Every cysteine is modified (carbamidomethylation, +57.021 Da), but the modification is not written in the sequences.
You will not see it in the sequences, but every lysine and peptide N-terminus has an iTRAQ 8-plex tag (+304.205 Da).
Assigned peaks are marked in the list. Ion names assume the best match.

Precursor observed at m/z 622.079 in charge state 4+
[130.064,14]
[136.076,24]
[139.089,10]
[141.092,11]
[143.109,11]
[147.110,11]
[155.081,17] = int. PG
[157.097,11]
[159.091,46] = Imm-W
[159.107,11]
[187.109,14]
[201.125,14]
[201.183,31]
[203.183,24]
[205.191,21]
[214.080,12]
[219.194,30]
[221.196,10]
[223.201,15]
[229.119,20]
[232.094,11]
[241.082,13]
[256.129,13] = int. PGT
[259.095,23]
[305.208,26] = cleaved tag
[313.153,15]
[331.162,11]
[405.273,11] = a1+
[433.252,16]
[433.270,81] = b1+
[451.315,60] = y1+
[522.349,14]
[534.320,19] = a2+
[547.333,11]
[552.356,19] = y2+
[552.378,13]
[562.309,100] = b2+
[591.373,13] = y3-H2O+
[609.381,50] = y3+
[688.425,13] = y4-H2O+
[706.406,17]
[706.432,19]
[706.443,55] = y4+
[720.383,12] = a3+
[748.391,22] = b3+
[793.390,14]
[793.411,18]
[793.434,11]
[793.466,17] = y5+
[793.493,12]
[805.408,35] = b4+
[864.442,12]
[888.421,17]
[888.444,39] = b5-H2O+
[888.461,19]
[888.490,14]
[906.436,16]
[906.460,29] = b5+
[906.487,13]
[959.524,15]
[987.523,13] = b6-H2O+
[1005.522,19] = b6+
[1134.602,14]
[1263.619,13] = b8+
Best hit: QEWGTVEEVSGSVSPGTK (99%)
Modifications: only the fixed ones
Calculated mass: 2484.2958 Da
Share of listed intensity explained: 53%
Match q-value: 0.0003
Residues the ladder does not order: V9-V13

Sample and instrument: Source organism: Felis catus. Sample conditions: time: 7 days post-infection. Peptides were produced with trypsin as the protease. MS/MS acquired on TripleTOF 5600.